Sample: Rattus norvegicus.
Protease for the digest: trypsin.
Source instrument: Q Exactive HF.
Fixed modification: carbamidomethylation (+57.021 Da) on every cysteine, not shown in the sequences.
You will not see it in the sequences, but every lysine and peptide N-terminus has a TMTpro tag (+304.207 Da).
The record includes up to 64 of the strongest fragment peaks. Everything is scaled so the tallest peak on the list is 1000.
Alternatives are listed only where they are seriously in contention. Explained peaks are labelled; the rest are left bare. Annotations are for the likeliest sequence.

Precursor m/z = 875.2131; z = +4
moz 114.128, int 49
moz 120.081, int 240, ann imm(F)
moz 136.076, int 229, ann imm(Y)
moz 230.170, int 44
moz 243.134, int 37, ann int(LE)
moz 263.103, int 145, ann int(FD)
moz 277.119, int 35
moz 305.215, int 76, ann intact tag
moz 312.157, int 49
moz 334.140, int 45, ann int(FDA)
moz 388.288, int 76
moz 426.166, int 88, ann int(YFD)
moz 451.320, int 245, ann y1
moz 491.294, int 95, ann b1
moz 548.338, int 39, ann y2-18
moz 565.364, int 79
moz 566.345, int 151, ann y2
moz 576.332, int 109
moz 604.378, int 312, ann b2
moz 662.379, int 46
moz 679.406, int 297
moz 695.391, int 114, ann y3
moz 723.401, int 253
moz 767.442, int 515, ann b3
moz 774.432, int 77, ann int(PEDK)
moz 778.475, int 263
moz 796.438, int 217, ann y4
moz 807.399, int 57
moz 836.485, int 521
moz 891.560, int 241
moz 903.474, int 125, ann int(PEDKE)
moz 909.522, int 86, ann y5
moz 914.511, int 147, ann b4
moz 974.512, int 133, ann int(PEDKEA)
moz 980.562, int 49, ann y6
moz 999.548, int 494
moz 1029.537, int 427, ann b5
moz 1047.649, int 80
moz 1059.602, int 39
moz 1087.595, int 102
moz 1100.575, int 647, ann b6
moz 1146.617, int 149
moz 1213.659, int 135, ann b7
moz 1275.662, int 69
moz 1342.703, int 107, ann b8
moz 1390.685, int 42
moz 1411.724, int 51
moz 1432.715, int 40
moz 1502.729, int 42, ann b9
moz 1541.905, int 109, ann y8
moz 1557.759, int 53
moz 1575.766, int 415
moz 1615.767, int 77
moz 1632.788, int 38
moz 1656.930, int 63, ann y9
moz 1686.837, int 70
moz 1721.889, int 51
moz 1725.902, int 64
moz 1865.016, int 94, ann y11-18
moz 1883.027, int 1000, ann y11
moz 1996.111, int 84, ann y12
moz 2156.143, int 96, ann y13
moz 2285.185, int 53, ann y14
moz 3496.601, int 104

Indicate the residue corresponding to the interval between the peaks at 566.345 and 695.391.
The observed gap, 129.046, agrees with the residue mass of glutamate (E), 129.043.

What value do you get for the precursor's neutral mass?
M = (m/z − 1.00728) × 4 = 3496.823 Da.

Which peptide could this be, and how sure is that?
WLYFDALECLPEDKEALTEDK
Assignment confidence: 99%
Close rivals: n/a

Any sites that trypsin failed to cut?
1 found, after K14.

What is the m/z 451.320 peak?
Assignment for m/z 451.320: y1, i.e. the last residue (K), charge 1+.

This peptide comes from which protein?
Ubiquitin-like modifier-activating enzyme 1 (Uba1, Q5U300), residues 423 to 443.